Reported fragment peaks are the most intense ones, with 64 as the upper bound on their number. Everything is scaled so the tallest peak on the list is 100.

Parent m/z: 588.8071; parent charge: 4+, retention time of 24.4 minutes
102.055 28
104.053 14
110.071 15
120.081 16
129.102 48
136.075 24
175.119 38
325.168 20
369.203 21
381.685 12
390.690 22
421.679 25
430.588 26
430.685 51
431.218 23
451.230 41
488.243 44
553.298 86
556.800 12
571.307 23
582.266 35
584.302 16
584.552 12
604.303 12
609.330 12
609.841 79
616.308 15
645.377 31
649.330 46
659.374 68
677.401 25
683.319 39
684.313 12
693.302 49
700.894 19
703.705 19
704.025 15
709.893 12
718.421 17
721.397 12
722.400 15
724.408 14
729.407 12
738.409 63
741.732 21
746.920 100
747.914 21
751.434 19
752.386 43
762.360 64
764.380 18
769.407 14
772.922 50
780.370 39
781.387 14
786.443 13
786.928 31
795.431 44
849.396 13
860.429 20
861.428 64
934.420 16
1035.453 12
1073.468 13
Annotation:
- 175.119: y1
- 451.230: y3
- 582.266: y4
- 683.319: y5
- 780.370: y6
- 390.690: y6++
- 1035.453: y9
- 553.298: b9++
- 609.841: b10++
- 659.374: b11++
- 709.893: b12++
- 738.409: b13++
- 762.360: y6-H2O
- 381.685: y6-H2O++
- 430.685: y7-NH3++
- 700.894: b12-H2O++
- 729.407: b13-H2O++
- 584.302: p-H2O++++
- 584.552: p-NH3++++
- 102.055: Imm-E
- 104.053: Imm-M
- 120.081: Imm-F
- 136.075: Imm-Y
Likeliest peptide: RFAAYKRPDLVTGN(-17.03)PTMFER
Confidence: 0.90
Mods: ammonia loss on N14
Formula: C106H162N30O29S
Bonds covered: 10 of 19
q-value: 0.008
Neutral mass: 2351.199 Da
Order not fixed by the main ion series: R1-D9, F18-E19

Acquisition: Source organism: Akkermansia muciniphila ATCC BAA-835. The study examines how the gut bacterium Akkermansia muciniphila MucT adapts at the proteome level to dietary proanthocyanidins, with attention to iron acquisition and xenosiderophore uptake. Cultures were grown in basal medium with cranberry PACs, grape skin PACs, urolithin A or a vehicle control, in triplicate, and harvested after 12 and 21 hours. Proteolytic enzyme: trypsin. Spectra were recorded on Orbitrap Exploris 480 using HCD fragmentation.